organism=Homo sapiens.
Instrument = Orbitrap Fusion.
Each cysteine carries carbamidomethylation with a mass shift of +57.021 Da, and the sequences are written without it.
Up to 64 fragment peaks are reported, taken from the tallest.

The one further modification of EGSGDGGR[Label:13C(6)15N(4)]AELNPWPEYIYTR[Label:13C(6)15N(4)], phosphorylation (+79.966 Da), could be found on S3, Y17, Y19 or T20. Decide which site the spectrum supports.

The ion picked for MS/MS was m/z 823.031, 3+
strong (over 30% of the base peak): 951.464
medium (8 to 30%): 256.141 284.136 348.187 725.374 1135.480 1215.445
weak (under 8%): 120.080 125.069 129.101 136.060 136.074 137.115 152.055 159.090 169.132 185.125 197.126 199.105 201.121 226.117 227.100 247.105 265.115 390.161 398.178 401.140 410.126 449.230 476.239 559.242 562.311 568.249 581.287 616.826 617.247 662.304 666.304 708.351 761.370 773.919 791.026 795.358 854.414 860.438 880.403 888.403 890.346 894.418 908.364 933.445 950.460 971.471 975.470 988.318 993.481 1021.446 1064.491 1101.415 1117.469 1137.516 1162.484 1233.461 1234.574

Placement on S3 fits y5+ at 725.374, y7+ at 951.464 and y9+ at 1234.574; placement on Y17 does not. Judged by y5+ at 725.374, y7+ at 951.464 and y9+ at 1234.574, the fit is to S3 and not to Y19. The ions y5+ at 725.374, y7+ at 951.464 and y9+ at 1234.574 fit S3 and not T20. The site turns out to be S3: EGS[Phospho]GDGGR[Label:13C(6)15N(4)]AELNPWPEYIYTR[Label:13C(6)15N(4)].

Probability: 99%
Peak labels: immonium Y at 136.07; immonium W at 159.09; y1+ at 185.13; internal-PE-CO at 199.11; internal-PE at 227.10; internal-YT-H2O at 247.11; internal-PW-CO at 256.14; internal-YT at 265.12; internal-PW at 284.14; b9-H3PO4++ at 390.16; internal-NPW at 398.18; y3+ at 449.23; y7++ at 476.24; y4+ at 562.31; b12-H3PO4++ at 568.25; y10-NH3++ at 666.30; y5-NH3+ at 708.35; y5+ at 725.37; y6+ at 854.41; b10-H3PO4+ at 908.36; y7-H2O+ at 933.45; y7+ at 951.46; y16++ at 971.47; b10-H2O+ at 988.32; b11-H3PO4+ at 1021.45; b11-H2O+ at 1101.42; b12-H3PO4+ at 1135.48; y8+ at 1137.52; b12-H2O+ at 1215.45; b12+ at 1233.46; y9+ at 1234.57